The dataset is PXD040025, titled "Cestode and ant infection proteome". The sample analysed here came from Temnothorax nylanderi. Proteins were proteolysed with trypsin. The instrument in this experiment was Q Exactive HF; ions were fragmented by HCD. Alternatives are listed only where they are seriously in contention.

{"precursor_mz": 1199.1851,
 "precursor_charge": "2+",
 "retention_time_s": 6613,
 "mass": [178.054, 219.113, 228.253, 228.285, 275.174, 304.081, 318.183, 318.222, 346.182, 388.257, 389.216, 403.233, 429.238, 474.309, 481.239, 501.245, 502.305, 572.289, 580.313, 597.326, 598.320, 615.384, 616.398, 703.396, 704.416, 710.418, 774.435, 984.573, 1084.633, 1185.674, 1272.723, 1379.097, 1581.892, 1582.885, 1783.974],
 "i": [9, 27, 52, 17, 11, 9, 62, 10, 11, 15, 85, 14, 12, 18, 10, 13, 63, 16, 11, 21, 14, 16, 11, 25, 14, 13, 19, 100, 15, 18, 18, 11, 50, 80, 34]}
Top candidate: AFVAIISNPVNSTVPIASEVLQK (very likely)
Modified residues: none; Error: +10.1 ppm; Share of listed intensity explained: 67%; Bond coverage: 11 of 22; Stretches of unproven order: A1-F2, S7-N8, P9-V14, P15-I16, S18-V20, Q22-K23
Ion assignments: 275.174 is y2, 388.257 is y3, 703.396 is y6, 774.435 is y7, 984.573 is y9, 1581.892 is y15, 219.113 is b2, 318.183 is b3, 389.216 is b4, 502.305 is b5, 615.384 is b6, 474.309 is a5, 429.238 is internal-SEVL, 597.326 is internal-PIASEV, 598.320 is internal-PVNSTV, 1582.885 is y15 13C